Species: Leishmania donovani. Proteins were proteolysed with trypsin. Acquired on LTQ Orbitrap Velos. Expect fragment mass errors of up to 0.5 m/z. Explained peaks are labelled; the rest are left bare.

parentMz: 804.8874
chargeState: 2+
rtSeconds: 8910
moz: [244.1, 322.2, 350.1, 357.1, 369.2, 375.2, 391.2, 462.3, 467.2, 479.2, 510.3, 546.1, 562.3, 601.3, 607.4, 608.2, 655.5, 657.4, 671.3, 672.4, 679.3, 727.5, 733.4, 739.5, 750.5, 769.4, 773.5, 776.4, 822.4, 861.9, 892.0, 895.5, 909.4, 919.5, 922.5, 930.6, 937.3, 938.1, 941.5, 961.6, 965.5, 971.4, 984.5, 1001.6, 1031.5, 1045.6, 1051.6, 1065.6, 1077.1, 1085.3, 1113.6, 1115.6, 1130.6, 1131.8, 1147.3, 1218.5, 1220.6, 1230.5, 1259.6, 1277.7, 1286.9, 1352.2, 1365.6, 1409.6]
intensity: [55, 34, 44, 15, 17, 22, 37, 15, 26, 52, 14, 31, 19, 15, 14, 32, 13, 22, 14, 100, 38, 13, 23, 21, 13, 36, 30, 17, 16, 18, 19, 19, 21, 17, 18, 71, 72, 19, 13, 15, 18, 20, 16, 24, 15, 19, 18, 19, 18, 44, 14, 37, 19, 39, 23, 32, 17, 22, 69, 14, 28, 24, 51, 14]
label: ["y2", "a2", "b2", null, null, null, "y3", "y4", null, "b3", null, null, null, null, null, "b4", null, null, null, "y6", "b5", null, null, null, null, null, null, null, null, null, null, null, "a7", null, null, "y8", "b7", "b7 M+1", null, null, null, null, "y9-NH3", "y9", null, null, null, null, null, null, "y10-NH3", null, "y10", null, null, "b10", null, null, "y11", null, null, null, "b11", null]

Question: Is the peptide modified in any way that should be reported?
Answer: None.

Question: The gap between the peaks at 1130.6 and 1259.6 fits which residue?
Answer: The difference is 129.0, which corresponds to glutamate (E), residue mass 129.0.

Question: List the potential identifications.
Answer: YWEEAEEPLAFPK, probability 99%

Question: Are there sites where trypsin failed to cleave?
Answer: Zero missed sites.